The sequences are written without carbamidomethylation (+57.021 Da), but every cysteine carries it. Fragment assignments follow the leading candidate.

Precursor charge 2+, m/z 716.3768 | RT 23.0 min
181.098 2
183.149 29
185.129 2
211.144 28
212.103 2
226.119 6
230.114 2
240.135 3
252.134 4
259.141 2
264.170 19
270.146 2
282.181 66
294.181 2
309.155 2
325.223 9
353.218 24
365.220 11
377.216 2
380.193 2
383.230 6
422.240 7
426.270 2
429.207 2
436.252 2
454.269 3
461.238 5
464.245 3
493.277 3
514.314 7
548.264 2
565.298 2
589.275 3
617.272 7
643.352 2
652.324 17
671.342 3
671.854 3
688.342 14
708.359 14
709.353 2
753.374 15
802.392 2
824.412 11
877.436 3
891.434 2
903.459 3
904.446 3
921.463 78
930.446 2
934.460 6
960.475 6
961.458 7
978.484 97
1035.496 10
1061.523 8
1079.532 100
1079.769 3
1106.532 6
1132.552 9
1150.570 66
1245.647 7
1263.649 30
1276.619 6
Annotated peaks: y3 (377.216) | y4 (464.245) | y5 (565.298) | y6 (652.324) | y7 (753.374) | y8 (824.412) | y9 (921.463) | y9++ (461.238) | y10 (978.484) | y11 (1079.532) | y12 (1150.570) | y13 (1263.649) | b3 (282.181) | b4 (353.218) | b5 (454.269) | y2-NH3 (259.141) | y5-NH3 (548.264) | y9-H2O (903.459) | y9-NH3 (904.446) | y10-H2O (960.475) | y10-NH3 (961.458) | y11-H2O (1061.523) | y12-H2O (1132.552) | y13-H2O (1245.647) | y14-H2O++ (671.854) | b3-H2O (264.170) | b5-H2O (436.252) | b6-H2O (493.277) | a4 (325.223) | a5 (426.270) | int(PL-CO) (183.149) | int(LA) (185.129) | int(PL) (211.144) | int(ATG-H2O) (212.103) | int(GPA) (226.119) | int(ATG) (230.114) | int(PAT-H2O) (252.134) | int(PAT) (270.146) | int(PLAT) (383.230)
Suggested sequence: APLATGPATSTSTTR (prob. 0.99)
Modifications: none | Elemental formula: C59H102N18O23 | Calculated mass: 1430.7365 Da | Precursor error: +1.8 ppm | Explained intensity: 84% | Backbone bonds with an ion: 11 of 14 | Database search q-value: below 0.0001 | Order taken from the database: A1-P2, T13-R15

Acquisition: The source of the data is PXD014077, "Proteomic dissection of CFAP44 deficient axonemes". Organism of origin: Leishmania mexicana MHOM/GT/2001/U1103. The study asks how loss of the axonemal protein CFAP44 changes the protein composition of the Leishmania mexicana flagellar axoneme. Flagellar skeletons were purified from CFAP44 knockout promastigotes and the parental Cas9 T7 line and compared by label-free quantitative proteomics. Recorded for this sample: strain: MHOM/GT/2001/U1103 Cas9 T7; material: flagellar skeletons (axonemes) of promastigotes; genotype: parental (Cas9 T7); extract: detergent- and salt-insoluble flagellar skeleton fraction. Proteolysis was carried out with trypsin. Instrument used: Q Exactive. Fragmentation used: HCD.